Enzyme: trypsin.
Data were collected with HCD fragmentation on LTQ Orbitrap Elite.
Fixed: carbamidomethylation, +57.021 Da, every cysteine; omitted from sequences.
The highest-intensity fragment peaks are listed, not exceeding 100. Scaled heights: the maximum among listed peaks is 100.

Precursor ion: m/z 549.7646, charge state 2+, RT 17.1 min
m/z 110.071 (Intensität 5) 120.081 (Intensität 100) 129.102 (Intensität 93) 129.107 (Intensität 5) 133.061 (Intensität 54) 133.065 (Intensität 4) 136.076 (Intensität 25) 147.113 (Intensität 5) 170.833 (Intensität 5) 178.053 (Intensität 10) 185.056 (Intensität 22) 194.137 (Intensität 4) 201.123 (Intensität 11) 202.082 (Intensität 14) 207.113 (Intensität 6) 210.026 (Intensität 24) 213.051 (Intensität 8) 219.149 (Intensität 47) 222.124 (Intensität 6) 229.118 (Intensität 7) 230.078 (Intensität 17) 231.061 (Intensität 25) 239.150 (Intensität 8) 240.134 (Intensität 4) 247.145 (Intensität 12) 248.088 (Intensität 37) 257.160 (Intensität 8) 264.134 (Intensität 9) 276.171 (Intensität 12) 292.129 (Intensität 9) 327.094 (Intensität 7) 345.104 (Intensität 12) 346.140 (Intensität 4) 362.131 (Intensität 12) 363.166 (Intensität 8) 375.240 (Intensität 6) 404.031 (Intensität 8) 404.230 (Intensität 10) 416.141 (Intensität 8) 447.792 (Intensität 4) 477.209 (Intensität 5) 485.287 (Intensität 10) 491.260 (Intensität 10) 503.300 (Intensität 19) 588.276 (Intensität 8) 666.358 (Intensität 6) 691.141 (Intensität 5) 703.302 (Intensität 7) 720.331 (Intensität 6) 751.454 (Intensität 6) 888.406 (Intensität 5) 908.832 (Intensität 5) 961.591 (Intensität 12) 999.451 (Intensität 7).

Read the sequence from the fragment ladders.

Given a precursor m/z of 549.7646 and a charge of 2+, the neutral mass equals 1097.515 Da.

We read the y series from the C-terminus, starting from water plus a proton (19.018):
y1 133.061: +114.043 = N
y2 248.088: +115.027 = D
y3 362.131: +114.043 = N
y? 999.451: +637.320 = a gap that this step does not resolve
Step from the last y ion to MH+: 99.07 = V

b fragments, read from the N-terminus, starting with one proton (1.007):
b2 247.145: +246.138 = a gap, perhaps F + V
b3 375.240: +128.095 = K
b4 503.300: +128.060 = Q
b5 666.358: +163.058 = Y

From b 247.145, y 999.451 and the neutral mass: 147.07 = F
From b 666.358, y 362.131 and the neutral mass: 71.04 = A

matched_peptide = VFKQYANDN; calculated_mass = 1097.514 Da.

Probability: 99%
Peak annotations:
133.06  y(1)
248.09  y(2)
362.13  y(3)
999.45  y(8)
247.15  b(2)
375.24  b(3)
503.30  b(4)
666.36  b(5)
230.08  y(2)-H2O
231.06  y(2)-NH3
345.10  y(3)-NH3
416.14  y(4)-NH3
485.29  b(4)-H2O
219.15  a(2)
257.16  int KQ
264.13  int QY-CO
276.17  int FK
292.13  int QY
363.17  int QYA
404.23  int FKQ
477.21  int QYAN
491.26  int KQYA
120.08  F immonium
136.08  Y immonium